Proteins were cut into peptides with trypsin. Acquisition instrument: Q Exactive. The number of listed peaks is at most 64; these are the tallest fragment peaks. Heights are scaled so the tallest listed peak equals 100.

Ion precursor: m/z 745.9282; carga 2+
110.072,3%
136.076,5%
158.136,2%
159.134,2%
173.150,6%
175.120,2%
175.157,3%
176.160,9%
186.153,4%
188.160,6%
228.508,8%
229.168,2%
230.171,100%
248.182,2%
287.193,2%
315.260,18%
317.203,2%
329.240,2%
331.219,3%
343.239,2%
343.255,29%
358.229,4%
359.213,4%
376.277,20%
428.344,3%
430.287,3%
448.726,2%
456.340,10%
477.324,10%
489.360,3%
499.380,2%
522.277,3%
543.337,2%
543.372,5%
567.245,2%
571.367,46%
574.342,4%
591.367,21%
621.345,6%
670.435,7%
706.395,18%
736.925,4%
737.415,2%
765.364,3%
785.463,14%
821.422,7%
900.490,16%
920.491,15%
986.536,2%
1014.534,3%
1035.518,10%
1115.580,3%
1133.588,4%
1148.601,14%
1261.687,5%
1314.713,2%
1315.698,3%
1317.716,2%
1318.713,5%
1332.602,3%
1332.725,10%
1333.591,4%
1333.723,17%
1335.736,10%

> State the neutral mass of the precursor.
1489.842 Da, found by subtracting 1.00728 from the m/z and multiplying the difference by 2.

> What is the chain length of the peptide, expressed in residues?
The peptide is 9 residues long.

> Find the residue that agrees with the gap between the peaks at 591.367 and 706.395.
It works out to 115.028, which fits aspartate (D) (residue mass 115.027).

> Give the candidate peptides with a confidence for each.
[TMT6plex]-LLDVDDNTK[TMT6plex] [almost certain, 99%]

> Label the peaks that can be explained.
376.277 y1, 477.324 y2, 591.367 y3, 706.395 y4, 821.422 y5, 920.491 y6, 1035.518 y7, 1148.601 y8, 343.255 b1, 456.340 b2, 571.367 b3, 670.435 b4, 785.463 b5, 900.490 b6, 1014.534 b7, 1115.580 b8, 574.342 y3-NH3, 315.260 a1, 428.344 a2, 543.372 a3, 986.536 a7, 736.925 precursor-H2O²⁺, 737.415 precursor-NH3²⁺, 230.171 intact tag

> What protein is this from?
Protein SSP120 (SSP120, P39931), residues 119 to 127.

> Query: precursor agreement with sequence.
Error in ppm: +1.7 (calculated m/z 745.9270).

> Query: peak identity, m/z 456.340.
m/z 456.340: b2, the first 2 residues (LL), charge 1+.

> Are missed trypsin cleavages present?
Zero.